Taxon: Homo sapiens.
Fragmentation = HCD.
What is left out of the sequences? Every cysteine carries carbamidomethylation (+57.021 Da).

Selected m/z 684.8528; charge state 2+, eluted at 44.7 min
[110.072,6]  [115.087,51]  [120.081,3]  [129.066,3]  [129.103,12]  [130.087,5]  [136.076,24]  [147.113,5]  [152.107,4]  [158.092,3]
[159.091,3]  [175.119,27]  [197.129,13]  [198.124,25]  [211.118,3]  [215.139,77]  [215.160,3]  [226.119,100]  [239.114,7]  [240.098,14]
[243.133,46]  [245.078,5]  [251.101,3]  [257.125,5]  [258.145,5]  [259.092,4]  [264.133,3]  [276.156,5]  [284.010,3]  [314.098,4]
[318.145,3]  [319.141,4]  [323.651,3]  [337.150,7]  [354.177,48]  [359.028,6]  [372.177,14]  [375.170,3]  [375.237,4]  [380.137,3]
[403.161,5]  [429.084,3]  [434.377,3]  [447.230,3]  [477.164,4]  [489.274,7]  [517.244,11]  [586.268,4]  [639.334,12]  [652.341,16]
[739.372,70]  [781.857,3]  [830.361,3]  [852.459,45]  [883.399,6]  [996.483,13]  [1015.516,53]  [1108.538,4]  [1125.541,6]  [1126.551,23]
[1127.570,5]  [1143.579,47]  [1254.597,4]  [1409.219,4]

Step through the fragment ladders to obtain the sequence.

Precursor m/z 684.8528, charge 2+, neutral mass 1367.691 Da.

y series, C-terminal end first, starting from the mass of water plus a proton (19.018):
y1 175.119: +156.101 = R
y3 375.237: +200.118 = a gap that fits L/I + S, or T + V (order open)
y4 489.274: +114.037 = N
y5 652.341: +163.067 = Y
y6 739.372: +87.031 = S
y7 852.459: +113.087 = L/I
y8 1015.516: +163.057 = Y
y9 1143.579: +128.063 = Q
How far from the last y ion to MH+? 225.12 = a gap that fits P + Q (order open)

b ladder, starting at 1.007 for a proton, read from the N-terminus:
b2 226.119: +225.112 = a gap that fits P + Q (order open)
b3 354.177: +128.058 = Q
b4 517.244: +163.067 = Y

Combined: [225.112]QYLSYN[200.118]R. These steps give only the mass of each gap. I and L are not distinguished.

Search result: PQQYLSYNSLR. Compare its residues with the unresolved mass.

- PQ: calculated 225.111, observed 225.112
- SL: calculated 200.116, observed 200.118
The peptide's calculated mass is 1367.683 Da.

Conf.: 90%
Ions assigned:
- 175.119: y1 +R
- 375.237: y3 +SL
- 489.274: y4 +N
- 652.341: y5 +Y
- 739.372: y6 +S
- 852.459: y7 +L
- 1015.516: y8 +Y
- 1143.579: y9 +Q
- 226.119: b2 +PQ
- 354.177: b3 +Q
- 517.244: b4 +Y
- 158.092: y1-17
- 1126.551: y9-17
- 337.150: b3-17
- 198.124: a2
- 251.101: internal SY
- 257.125: internal QQ
- 136.076: Y immonium